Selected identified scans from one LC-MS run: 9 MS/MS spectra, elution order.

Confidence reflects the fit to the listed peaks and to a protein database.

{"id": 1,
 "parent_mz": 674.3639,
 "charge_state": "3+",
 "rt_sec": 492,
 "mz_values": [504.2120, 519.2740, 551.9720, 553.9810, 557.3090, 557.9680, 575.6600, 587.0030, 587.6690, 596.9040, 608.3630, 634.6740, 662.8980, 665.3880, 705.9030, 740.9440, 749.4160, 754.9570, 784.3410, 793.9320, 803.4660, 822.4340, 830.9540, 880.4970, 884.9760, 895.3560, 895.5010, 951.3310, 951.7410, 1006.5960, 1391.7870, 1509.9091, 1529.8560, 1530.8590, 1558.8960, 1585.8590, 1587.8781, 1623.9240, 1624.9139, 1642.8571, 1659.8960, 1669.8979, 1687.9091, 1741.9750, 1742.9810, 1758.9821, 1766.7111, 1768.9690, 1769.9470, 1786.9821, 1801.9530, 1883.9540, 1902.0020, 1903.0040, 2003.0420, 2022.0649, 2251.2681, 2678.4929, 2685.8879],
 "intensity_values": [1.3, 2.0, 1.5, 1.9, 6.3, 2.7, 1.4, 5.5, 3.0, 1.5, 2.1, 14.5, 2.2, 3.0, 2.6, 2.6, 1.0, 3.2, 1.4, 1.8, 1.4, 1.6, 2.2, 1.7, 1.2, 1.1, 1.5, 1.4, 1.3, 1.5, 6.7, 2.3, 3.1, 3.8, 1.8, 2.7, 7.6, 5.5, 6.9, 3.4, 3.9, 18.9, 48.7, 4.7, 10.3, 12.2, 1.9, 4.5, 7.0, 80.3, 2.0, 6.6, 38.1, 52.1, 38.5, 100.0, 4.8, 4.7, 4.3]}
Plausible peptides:
#1 YDKRGIVRKVNAEGTVDT, high
Chemical formula: C86H145N27O29
Theoretical neutral mass: 2020.0702 Da
Peak annotations: b10^2 608.3630; b11^2 665.3880; b14^2 793.9320; b16-H2O^2 884.9760; b13 1529.8560; b13+i 1530.8590; b15-H2O 1669.8979; b15 1687.9091; y16 1742.9810; a16 1758.9821; b16-H2O 1768.9690; b16-NH3 1769.9470; b16 1786.9821; b17 1902.0020; b17+i 1903.0040

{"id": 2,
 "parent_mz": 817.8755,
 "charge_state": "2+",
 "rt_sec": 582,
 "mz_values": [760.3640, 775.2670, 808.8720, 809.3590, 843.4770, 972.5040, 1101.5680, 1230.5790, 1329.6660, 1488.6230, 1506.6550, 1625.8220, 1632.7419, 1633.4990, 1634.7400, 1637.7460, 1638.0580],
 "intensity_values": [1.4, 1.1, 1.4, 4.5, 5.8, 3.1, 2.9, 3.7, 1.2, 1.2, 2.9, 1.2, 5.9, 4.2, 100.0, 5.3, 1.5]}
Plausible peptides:
#1 DCSVEEEPWKREK, high
Chemical formula: C69H107N19O25S
Theoretical neutral mass: 1633.7406 Da
Peak annotations: y12^2 760.3640; precursor-H2O^2 808.8720; precursor-NH3^2 809.3590; y6 843.4770; y7 972.5040; y8 1101.5680; y9 1230.5790; y10 1329.6660; b12 1488.6230; precursor 1634.7400

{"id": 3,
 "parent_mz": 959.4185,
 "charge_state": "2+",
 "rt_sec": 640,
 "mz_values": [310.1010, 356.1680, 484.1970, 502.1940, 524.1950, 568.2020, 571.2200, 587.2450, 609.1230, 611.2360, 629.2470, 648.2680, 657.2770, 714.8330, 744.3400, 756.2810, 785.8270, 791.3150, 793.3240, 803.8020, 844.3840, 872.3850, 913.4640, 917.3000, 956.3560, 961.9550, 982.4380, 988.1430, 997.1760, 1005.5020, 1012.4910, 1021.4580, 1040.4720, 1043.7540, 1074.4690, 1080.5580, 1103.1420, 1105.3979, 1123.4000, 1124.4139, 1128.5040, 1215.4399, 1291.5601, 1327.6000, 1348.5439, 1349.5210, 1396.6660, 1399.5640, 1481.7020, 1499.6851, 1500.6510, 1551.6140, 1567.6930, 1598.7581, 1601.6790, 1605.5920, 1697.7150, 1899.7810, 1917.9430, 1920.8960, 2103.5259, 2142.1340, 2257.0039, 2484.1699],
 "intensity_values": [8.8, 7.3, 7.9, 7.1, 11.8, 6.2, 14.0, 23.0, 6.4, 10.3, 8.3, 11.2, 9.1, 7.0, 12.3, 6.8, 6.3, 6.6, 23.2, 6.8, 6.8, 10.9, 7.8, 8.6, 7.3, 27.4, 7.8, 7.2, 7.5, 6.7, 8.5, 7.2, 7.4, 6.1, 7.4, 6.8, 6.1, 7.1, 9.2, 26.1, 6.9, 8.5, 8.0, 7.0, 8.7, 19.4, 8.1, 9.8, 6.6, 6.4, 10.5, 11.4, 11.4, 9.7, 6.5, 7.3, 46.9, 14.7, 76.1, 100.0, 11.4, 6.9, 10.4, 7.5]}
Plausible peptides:
#1 DCTPAVEKPVSDADASEPS, high
Chemical formula: C78H124N20O34S
Theoretical neutral mass: 1916.8310 Da
Peak annotations: b6 587.2450; b14^2 714.8330; y8 791.3150; b8 844.3840; y11 1074.4690; b15 1499.6851; y16 1598.7581; b17-H2O 1697.7150

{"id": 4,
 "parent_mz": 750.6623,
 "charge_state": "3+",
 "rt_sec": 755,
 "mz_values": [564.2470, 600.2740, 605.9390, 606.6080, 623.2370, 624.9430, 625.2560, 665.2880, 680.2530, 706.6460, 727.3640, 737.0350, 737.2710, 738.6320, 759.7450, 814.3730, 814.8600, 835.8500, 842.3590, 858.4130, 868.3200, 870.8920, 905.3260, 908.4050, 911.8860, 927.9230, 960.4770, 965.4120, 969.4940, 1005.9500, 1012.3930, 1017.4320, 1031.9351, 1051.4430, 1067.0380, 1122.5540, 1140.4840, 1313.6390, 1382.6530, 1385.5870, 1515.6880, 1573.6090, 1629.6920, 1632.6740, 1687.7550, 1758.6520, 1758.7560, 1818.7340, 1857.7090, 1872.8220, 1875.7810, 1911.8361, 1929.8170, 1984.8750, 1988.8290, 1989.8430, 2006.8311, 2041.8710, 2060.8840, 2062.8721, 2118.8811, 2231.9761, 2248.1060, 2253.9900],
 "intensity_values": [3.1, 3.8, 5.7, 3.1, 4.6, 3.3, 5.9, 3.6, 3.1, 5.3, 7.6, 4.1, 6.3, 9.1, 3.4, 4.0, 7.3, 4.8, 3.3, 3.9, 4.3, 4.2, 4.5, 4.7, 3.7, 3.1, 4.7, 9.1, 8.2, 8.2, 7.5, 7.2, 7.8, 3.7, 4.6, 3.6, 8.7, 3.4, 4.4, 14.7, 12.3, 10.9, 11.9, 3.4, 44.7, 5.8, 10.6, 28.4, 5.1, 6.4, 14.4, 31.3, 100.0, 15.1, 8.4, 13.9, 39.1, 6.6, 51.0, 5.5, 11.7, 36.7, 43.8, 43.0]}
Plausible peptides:
#1 EIPKEEKDPGMGAMGGMGGGMGGG, high
Chemical formula: C90H148N26O33S4
Theoretical neutral mass: 2248.9585 Da
Peak annotations: y8 623.2370; y9 680.2530; internal PKEEKD 727.3640; y10 737.2710; b16^2 814.3730; y11 868.3200; b17-H2O^2 870.8920; b18^2 908.4050; b19-H2O^2 927.9230; b20^2 965.4120; b8 969.4940; b13 1382.6530; b17 1758.7560; b19 1872.8220; b20-H2O 1911.8361; b20 1929.8170; y22-H2O 1989.8430; b21 2060.8840

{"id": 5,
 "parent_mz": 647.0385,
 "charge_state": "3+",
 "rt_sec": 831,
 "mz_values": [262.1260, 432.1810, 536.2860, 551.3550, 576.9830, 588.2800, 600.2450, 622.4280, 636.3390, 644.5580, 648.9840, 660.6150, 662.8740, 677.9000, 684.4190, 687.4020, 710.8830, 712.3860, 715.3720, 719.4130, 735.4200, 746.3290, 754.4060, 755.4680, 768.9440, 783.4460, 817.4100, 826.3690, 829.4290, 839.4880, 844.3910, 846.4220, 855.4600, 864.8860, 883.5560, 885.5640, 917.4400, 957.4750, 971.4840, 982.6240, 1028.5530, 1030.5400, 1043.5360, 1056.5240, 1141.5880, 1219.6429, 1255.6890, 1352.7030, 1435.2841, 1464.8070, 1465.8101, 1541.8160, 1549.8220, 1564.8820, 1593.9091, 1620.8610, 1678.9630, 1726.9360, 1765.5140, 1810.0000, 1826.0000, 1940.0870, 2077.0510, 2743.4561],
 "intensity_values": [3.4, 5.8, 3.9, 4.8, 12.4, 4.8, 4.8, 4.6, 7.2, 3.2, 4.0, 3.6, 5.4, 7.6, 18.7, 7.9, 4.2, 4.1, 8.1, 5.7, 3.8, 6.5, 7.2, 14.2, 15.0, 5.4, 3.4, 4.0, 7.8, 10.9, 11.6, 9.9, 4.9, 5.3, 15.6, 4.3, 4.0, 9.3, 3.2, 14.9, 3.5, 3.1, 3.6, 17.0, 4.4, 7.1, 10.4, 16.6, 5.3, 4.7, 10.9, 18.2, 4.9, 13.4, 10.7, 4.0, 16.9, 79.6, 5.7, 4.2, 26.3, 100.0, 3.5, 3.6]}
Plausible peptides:
#1 LVGKDMANQVKAPLVLKD, very high
Chemical formula: C86H151N23O25S
Theoretical neutral mass: 1938.0972 Da
Peak annotations: y6 684.4190; b7 715.3720; y7 755.4680; b8 829.4290; b16^2 839.4880; y16-NH3^2 855.4600; y8 883.5560; b9 957.4750; y9 982.6240; a10 1028.5530; b10 1056.5240; b12 1255.6890; b13 1352.7030; b14 1465.8101; y14 1541.8160; b15 1564.8820; y16 1726.9360; y17 1826.0000

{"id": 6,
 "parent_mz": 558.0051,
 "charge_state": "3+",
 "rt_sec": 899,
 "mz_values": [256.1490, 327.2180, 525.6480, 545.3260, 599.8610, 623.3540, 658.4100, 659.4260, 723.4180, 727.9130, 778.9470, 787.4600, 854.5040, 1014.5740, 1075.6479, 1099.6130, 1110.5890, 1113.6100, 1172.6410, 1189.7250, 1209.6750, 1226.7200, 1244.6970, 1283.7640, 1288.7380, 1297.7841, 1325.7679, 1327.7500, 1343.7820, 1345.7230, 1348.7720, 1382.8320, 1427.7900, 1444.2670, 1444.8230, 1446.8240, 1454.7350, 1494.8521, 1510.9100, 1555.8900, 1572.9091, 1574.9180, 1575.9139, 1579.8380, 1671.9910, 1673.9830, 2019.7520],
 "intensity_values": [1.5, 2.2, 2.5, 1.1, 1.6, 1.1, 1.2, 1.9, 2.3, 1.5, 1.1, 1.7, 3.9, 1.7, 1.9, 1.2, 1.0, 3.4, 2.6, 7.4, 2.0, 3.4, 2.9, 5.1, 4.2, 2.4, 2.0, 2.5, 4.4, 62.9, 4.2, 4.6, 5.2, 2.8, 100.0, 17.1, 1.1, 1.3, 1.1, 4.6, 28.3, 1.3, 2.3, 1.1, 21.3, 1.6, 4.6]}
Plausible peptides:
#1 VKVGVNGFGRIGRLVT, high
Chemical formula: C75H130N24O19
Theoretical neutral mass: 1670.9944 Da
Peak annotations: y6 658.4100; y8-NH3 854.5040; b10 1014.5740; y11-NH3 1172.6410; y12 1288.7380; y13-H2O 1327.7500; y14-NH3 1427.7900; y14 1444.8230; y15-NH3 1555.8900; y15 1572.9091; precursor 1671.9910

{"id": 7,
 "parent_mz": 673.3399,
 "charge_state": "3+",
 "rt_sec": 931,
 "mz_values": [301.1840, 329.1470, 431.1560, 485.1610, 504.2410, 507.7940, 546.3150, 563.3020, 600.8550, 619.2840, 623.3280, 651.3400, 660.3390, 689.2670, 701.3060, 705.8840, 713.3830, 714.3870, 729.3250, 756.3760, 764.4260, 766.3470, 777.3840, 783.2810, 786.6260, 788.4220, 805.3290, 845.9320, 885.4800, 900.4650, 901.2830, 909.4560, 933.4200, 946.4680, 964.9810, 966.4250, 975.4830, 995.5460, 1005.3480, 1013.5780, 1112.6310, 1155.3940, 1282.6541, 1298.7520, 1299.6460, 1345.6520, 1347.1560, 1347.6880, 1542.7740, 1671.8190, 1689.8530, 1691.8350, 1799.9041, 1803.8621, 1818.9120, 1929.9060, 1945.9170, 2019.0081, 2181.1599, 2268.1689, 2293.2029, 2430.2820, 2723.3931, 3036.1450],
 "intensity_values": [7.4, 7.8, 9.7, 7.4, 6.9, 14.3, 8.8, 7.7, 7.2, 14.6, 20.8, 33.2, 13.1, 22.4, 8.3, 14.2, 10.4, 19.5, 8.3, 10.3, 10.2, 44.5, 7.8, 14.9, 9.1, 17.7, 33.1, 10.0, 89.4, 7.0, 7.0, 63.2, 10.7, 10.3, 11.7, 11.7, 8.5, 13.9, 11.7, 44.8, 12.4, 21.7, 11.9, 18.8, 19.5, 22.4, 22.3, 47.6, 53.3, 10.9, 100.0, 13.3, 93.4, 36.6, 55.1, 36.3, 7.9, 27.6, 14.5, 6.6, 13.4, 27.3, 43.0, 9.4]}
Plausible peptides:
#1 AEQFDEWVKPKDMLGPK, very high
Chemical formula: C92H140N22O27S
Theoretical neutral mass: 2016.9979 Da
Peak annotations: y3 301.1840; b3 329.1470; internal DEW 431.1560; y6 660.3390; y12-NH3^2 705.8840; y12^2 714.3870; y7 788.4220; y8 885.4800; y15-H2O^2 900.4650; y15^2 909.4560; y16-H2O^2 964.9810; y9-H2O 995.5460; y9 1013.5780; y10 1112.6310; y11 1298.7520; y13 1542.7740; y14-H2O 1671.8190; y14 1689.8530; y15-H2O 1799.9041; y16-NH3 1929.9060

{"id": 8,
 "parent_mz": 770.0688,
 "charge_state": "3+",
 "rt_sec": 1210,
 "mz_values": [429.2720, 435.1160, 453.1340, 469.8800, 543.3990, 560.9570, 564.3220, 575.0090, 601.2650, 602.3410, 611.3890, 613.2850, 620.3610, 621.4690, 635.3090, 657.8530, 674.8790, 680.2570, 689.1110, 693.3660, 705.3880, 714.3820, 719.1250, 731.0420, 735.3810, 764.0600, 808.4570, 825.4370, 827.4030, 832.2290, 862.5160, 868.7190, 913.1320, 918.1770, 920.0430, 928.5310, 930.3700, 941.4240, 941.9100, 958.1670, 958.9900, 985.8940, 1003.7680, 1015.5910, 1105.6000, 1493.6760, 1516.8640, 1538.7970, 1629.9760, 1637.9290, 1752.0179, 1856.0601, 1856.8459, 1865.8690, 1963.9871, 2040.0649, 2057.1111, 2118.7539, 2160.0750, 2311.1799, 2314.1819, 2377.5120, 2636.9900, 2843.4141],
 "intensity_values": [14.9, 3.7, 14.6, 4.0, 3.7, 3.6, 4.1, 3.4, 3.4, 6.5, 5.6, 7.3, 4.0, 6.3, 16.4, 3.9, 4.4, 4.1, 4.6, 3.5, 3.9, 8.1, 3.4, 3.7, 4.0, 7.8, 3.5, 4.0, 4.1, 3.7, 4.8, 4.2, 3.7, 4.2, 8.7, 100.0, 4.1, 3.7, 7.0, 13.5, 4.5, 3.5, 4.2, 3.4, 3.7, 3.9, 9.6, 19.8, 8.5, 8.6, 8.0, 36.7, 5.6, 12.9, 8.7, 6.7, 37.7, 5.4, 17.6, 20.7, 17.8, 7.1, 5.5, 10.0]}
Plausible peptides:
#1 FCSDPELASHPQVLNKIPILS, high
Chemical formula: C104H166N26O31S
Theoretical neutral mass: 2307.1933 Da
Peak annotations: y4 429.2720; y11^2 611.3890; precursor-H2O^3 764.0600; y17^2 928.5310; y14 1516.8640; y15 1629.9760; y17 1856.0601

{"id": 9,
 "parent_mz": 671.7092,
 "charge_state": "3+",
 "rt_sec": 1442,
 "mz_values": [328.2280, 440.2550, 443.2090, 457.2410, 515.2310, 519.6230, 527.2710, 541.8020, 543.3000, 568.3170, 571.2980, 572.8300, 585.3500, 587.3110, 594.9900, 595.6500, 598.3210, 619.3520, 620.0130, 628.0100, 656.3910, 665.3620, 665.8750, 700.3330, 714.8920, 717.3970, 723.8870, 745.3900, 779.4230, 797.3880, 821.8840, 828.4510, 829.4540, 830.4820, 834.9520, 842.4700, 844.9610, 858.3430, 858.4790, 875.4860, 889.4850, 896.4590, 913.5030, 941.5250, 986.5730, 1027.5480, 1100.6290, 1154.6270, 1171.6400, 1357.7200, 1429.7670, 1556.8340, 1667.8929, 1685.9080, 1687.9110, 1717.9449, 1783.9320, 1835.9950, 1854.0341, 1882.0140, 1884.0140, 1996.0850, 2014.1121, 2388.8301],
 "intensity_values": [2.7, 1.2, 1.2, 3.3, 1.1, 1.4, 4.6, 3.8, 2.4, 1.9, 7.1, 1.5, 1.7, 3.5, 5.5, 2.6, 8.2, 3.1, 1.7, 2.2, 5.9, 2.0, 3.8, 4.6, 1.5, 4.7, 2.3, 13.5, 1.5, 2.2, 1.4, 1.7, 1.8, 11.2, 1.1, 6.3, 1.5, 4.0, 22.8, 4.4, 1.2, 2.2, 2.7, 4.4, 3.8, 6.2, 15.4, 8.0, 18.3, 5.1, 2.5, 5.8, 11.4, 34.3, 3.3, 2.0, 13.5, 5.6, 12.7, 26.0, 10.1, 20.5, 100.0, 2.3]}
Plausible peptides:
#1 [+42.0106]-AGRISAFLKNAWAKEPVL, very high
Chemical formula: C94H149N25O24
Theoretical neutral mass: 2012.1207 Da
Peak annotations: y3 328.2280; b4 440.2550; b10-H2O^2 541.8020; y5 585.3500; b6 598.3210; y6 656.3910; b13^2 714.8920; a7 717.3970; b7 745.3900; a8 830.4820; b15-NH3^2 834.9520; y7 842.4700; b8 858.4790; y8 913.5030; b17^2 941.5250; b9 986.5730; y9 1027.5480; b10 1100.6290; b11-NH3 1154.6270; b11 1171.6400; b12 1357.7200; y14-NH3 1556.8340; b15-H2O 1667.8929; b15 1685.9080; b17 1882.0140

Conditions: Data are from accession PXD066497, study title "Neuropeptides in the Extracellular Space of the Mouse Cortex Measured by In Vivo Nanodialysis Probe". The specimen is from Mus musculus. No protease was added before measurement. Spectra from timsTOF Pro.